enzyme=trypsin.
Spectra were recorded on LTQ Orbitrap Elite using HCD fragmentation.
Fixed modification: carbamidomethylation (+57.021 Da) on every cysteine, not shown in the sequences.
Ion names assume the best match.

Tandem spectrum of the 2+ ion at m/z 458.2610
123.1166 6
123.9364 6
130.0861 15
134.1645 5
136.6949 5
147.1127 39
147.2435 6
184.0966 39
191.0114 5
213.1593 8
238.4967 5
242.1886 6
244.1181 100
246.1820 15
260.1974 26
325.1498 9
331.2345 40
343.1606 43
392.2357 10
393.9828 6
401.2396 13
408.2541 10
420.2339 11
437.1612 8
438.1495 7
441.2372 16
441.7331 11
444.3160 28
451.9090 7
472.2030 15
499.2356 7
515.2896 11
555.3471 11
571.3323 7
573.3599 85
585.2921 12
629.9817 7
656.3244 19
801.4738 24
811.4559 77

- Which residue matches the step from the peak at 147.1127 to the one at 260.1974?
  Taking the difference yields 113.0847, in agreement with leucine or isoleucine (L/I), residue mass 113.0841.

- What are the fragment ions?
  * 147.1127 = y1 +K
* 260.1974 = y2 +L
* 331.2345 = y3 +A
* 444.3160 = y4 +I
* 573.3599 = y5 +E
* 801.4738 = y6 +K[+100.0160]
* 401.2396 = y6 2+
* 343.1606 = b2 +NK[+100.0160]
* 472.2030 = b3 +E
* 585.2921 = b4 +I
* 656.3244 = b5 +A
* 130.0861 = y1-NH3
* 242.1886 = y2-H2O
* 555.3471 = y5-H2O
* 392.2357 = y6-H2O 2+
* 325.1498 = b2-H2O

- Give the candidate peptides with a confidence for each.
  {"NK[+100.0160]EIALK": 0.99}

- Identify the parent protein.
  Altered inheritance of mitochondria protein 41, mitochondrial (AIM41, Q12032), residues 60 to 66.

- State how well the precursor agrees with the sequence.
  The error is +0.2 ppm, given a calculated m/z of 458.2609.

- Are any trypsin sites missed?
  Missed cleavages: none.